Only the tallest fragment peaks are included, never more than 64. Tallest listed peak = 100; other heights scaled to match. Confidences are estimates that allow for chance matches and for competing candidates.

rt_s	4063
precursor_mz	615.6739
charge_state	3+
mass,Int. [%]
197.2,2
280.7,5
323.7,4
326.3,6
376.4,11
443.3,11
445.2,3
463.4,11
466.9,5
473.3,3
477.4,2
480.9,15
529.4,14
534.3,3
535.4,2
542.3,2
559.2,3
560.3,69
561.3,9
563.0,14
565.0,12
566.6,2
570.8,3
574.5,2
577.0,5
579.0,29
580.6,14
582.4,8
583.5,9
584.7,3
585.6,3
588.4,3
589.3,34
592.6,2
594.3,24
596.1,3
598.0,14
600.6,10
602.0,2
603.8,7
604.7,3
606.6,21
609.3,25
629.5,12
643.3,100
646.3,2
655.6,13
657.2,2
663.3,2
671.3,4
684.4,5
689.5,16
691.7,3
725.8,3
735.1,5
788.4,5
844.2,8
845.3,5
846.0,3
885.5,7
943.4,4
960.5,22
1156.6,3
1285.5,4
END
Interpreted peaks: 376.4 y1 +K(tmt), 463.4 y2 +S, 560.3 y3 +P, 280.7 y3(2+), 689.5 y4 +E, 788.4 y5 +V, 885.5 y6 +P, 443.3 y6(2+), 600.6 y9(2+) +WGA, 646.3 b3 +(tmt)-RME, 323.7 b3(2+), 960.5 b6 +WGA, 480.9 b6(2+), 529.4 b7(2+) +P, 1156.6 b8 +V, 579.0 b8(2+), 643.3 b9(2+) +E, 629.5 b3-NH3, 561.3 y3 M+1
Likeliest peptide: (tmt)-RMEWGAPVEPSK(tmt)
Confidence in the match: near certain
Chemical formula: C77[13C]8H135N19[15N]2O22S
Calculated mass: 1844.0020 Da
Precursor mass error: -1.2 ppm
Matched intensity: 54%
Bonds covered: 7 of 11
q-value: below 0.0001
From protein: Eukaryotic peptide chain release factor GTP-binding subunit ERF3B (Gspt2, Q149F3)
Location: 109-120
Taxon: Mus musculus

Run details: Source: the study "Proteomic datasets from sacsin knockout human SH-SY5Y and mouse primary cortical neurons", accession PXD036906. Sample from Mus musculus. Proteolysis: trypsin. Which fragmentation method? CID. MS2 resolution: low (0.5 m/z tolerance).